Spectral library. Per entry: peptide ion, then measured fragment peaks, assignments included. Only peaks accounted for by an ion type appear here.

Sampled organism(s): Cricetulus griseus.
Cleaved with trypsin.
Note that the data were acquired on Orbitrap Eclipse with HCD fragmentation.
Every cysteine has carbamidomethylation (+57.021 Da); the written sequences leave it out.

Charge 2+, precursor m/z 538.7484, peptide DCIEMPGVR
```text
801.430  0.77 y7
688.345  1.00 y6
559.303  0.43 y5
428.262  0.51 y4
276.065  0.70 b2
248.070  0.15 a2
175.119  0.20 y1
```
Confidence: 99%

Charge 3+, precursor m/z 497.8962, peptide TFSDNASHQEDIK
```text
927.455  0.04 y8
856.417  0.15 y7
769.386  0.09 y6
695.816  0.09 y12^2+
686.811  0.03 y12-H2O^2+
632.326  0.06 y5
622.282  0.66 y11^2+
613.773  0.08 y11-NH3^2+
613.277  0.05 y11-H2O^2+
607.740  0.05 b11-H2O^2+
578.766  0.08 y10^2+
521.253  0.11 y9^2+
510.196  0.04 internal-HQED
504.268  0.03 y4
491.893  0.03 prec-H2O^3+
317.110  0.04 internal-SDN
260.197  0.42 y2
249.124  0.13 b2
242.187  0.03 y2-H2O
221.129  1.00 a2
203.067  0.04 internal-SD
147.113  0.17 y1
130.086  0.08 y1-NH3
129.102  0.18 y1-H2O
```
Confidence: 99%

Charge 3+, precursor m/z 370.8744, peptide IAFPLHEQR
```text
779.418  0.76 y6
682.365  0.46 y5
569.281  0.87 y4
463.747  0.16 y7^2+
432.222  0.28 y3
390.213  1.00 y6^2+
381.208  0.07 y6-H2O^2+
348.204  0.06 internal-PLH
341.686  0.19 y5^2+
303.179  0.29 y2
285.144  0.60 y4^2+
245.129  0.08 internal-FP
219.113  0.07 internal-AF
217.134  0.08 internal-FP-CO
211.145  0.10 internal-PL
191.118  0.37 internal-AF-CO
185.129  0.12 b2
183.150  0.29 internal-PL-CO
175.120  0.16 y1
157.134  0.23 a2
120.081  0.54 imm(F)
110.072  0.13 imm(H)
```
Confidence: 99%

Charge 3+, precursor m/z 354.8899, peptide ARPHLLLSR
```text
601.404  0.18 y5
575.342  0.12 b5
547.348  0.08 a5
488.320  0.70 y4
462.258  1.00 b4
434.263  0.24 a4
375.236  0.56 y3
358.209  0.06 y3-NH3
357.225  0.05 y3-H2O
288.175  0.11 b5^2+
262.152  0.14 y2
245.125  0.14 y2-NH3
235.119  0.05 internal-PH
231.633  0.26 b4^2+
228.146  0.09 b2
227.176  0.07 internal-LL
211.119  0.13 b2-NH3
207.124  0.04 internal-PH-CO
201.124  0.05 internal-LS
199.181  0.14 internal-LL-CO
175.119  0.31 y1
173.129  0.04 internal-LS-CO
158.093  0.07 y1-NH3
110.072  0.13 imm(H)
```
Confidence: 99%

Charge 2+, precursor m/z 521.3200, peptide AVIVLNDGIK
```text
871.528  0.79 y8
758.443  0.93 y7
659.374  1.00 y6
546.291  0.21 y5
436.269  0.08 y8^2+
317.219  0.14 y3
284.198  0.29 b3
213.160  0.20 internal-VI
185.165  0.33 internal-VI-CO
171.113  0.49 b2
147.113  0.09 y1
143.118  0.61 a2
129.103  0.12 y1-H2O
```
Confidence: 99%